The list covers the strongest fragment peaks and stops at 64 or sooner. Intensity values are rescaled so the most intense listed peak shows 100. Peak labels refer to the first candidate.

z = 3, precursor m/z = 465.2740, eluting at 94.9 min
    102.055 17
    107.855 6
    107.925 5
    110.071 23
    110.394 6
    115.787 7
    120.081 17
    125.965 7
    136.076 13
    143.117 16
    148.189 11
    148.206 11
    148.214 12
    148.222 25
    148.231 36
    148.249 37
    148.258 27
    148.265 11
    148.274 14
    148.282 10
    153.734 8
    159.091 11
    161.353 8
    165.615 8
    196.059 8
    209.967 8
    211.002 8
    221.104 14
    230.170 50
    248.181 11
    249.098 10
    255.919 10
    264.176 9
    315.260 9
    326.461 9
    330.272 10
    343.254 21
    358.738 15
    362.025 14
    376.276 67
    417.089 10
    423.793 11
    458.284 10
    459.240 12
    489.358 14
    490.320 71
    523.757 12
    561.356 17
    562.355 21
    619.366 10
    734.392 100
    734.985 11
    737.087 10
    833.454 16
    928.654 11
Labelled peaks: {"imm E": 102.06, "imm F": 120.08, "whole tag": 230.17, "a1": 315.26, "b1": 343.25, "y1": 376.28, "b2": 490.32, "y3": 561.36, "b3": 619.37, "b4": 734.39, "b5": 833.45}
Candidate peptides:
* [+229.1629]-LFEDVANK[+229.1629] | confident
PTMs: a TMT 6/10/11-plex tag on the N-terminus and a TMT 6/10/11-plex tag on K8 | Monoisotopic mass: 1392.8019 Da | Error: -1.2 ppm | Matched intensity: 41% | Bonds covered: 6 of 7 | Protein match: Ubiquitin carboxyl-terminal hydrolase 47 (USP47, A0ABI7XNR2) | Residues: 73-80 | Order not shown by the fragments: A6-N7

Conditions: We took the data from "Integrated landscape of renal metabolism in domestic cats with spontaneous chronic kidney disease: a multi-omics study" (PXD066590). The sample material stems from Felis catus. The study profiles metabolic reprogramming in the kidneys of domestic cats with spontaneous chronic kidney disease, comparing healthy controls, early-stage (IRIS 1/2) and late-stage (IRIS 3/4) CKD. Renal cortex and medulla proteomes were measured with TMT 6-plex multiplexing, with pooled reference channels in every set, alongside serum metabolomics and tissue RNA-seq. The sample: material: kidney medulla. Peptides were generated by digestion with trypsin. Note that the instrument was Orbitrap Fusion Lumos.